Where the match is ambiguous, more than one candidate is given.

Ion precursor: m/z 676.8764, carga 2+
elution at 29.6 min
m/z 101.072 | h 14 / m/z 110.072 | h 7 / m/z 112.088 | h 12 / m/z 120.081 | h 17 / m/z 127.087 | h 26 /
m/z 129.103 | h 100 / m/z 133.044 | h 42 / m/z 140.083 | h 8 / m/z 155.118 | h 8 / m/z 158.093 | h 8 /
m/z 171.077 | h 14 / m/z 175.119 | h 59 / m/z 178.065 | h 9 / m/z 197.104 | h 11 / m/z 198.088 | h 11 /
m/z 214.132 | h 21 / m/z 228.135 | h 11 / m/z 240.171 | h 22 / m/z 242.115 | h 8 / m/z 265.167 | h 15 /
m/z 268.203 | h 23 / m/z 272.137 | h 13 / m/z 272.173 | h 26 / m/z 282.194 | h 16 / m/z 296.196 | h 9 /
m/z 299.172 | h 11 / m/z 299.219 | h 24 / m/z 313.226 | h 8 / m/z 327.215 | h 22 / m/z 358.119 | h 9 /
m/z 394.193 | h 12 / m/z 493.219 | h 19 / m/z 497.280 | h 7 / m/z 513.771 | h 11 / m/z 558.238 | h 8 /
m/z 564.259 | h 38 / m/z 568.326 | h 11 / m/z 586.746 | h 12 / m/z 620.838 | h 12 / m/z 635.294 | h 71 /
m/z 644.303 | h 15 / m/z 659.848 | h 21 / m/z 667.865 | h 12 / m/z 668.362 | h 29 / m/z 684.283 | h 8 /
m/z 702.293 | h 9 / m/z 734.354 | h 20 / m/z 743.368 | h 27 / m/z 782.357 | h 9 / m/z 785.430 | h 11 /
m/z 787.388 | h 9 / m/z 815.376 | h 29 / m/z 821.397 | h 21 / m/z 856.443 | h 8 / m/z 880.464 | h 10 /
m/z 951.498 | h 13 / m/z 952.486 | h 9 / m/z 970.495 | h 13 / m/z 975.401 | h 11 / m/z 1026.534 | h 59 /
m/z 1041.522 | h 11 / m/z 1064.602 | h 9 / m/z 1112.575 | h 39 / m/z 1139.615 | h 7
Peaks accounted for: {"1026.53": "y(10)", "175.12": "y(1)", "668.36": "parent-NH3^2", "299.22": "a(2)", "327.22": "b(2)", "214.13": "b(1)", "272.14": "y(2)-NH3", "112.09": "imm. R-NH3", "667.87": "parent-H2O^2", "785.43": "y(7)", "513.77": "y(10)^2", "299.17": "int. NLA", "568.33": "b(5)", "880.46": "b(8)", "1064.60": "b(10)", "158.09": "y(1)-NH3", "242.12": "int. PGS", "497.28": "b(9)^2", "1139.62": "y(11)"}
Match: (cam)-RIPGSPTNLANR - good, 85%
Molecular formula: C56H97N21O18
Error: +4.6 ppm
Backbone bonds with an ion: 7 of 11
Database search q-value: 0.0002

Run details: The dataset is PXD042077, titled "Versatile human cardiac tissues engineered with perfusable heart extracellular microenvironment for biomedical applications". This sample is of Sus scrofa domesticus origin. Decellularized porcine heart extracellular matrix (HEM) hydrogel, used as a scaffold for engineered human cardiac tissues, was profiled by bottom-up proteomics. The design tests reproducibility across production batches from one donor (A#1–A#3) and across different donor hearts (A, B, C). Experimental condition: material: decellularized heart extracellular matrix hydrogel. Proteins were cut into peptides with trypsin. Acquisition: HCD on Q Exactive HF.